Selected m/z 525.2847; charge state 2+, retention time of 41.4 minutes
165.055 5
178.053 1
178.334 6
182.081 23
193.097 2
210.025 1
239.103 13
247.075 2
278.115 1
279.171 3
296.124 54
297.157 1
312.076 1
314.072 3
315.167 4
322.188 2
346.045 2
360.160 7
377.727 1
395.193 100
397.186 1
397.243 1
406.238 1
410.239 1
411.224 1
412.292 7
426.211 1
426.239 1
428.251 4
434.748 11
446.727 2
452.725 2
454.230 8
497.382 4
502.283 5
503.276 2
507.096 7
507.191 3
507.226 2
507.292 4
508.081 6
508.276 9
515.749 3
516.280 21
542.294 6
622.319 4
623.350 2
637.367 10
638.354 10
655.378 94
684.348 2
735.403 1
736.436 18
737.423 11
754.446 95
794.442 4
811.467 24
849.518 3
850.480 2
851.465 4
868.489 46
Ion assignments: 182.081 [y1], 296.124 [y2], 735.403 [y7], 315.167 [b3], 754.446 [b8], 868.489 [b9], 278.115 [y2-H2O], 297.157 [b3-H2O], 623.350 [b7-H2O], 736.436 [b8-H2O], 737.423 [b8-NH3], 850.480 [b9-H2O], 851.465 [b9-NH3], 516.280 [prec-H2O(2+)], 428.251 [int. QSVL]
Interpretation: VQSVLGGINY
Match probability: 0.15
Alternatives: VQSLVGGINY (prob. 0.15)
The peaks leave doubt about the order of one residue pair.
Measured neutral mass: 1048.555 Da

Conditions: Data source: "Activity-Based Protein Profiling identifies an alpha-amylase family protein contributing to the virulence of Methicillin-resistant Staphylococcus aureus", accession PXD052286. The sample derives from Staphylococcus aureus. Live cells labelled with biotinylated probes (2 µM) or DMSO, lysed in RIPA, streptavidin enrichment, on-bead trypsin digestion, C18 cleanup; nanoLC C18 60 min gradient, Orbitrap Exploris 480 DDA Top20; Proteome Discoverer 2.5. Sample conditions: strain: USA300 JE2; material: cells; medium: tryptic soy agar with 100 mM MgCl2; time: 24 h growth; extract: streptavidin enrichment of probe-labelled proteins. Cleavage enzyme: trypsin. Acquired with CID fragmentation.